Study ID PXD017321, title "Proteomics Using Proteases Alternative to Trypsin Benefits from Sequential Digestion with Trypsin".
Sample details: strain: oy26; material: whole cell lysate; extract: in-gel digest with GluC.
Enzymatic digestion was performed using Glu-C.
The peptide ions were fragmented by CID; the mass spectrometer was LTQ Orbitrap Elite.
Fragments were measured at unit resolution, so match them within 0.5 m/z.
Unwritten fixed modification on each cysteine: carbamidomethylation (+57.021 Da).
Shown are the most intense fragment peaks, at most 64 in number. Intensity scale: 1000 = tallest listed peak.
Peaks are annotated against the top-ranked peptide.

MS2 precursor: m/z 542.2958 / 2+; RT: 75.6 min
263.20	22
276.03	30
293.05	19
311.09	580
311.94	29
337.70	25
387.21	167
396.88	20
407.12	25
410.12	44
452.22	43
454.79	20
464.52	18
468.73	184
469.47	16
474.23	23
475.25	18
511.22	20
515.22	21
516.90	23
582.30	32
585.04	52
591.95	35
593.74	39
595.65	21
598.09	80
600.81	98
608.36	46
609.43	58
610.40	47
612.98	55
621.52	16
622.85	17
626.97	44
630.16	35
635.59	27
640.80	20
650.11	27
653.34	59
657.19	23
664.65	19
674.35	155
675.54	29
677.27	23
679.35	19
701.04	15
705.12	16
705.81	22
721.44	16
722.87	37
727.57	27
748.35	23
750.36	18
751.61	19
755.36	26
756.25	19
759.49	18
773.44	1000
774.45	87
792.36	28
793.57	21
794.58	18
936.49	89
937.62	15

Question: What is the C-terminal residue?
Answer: E, that is, glutamate.

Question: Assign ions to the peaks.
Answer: 311.09 y2 +YE | 410.12 y3 +V | 677.27 y6 +GPL | 748.35 y7 +A | 407.12 b4 | 674.35 b7 +GPL | 773.44 b8 +V | 387.21 b8++ | 936.49 b9 +Y | 468.73 b9++ | 755.36 b8-H2O | 675.54 b7 iso1 | 774.45 b8 iso1 | 937.62 b9 iso1

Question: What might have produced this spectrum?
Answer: HVVAGPLVYE
Certainty: 0.99

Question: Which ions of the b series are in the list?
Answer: b4, b7, b8 and b9.

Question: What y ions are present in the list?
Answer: y2, y3, y6 and y7.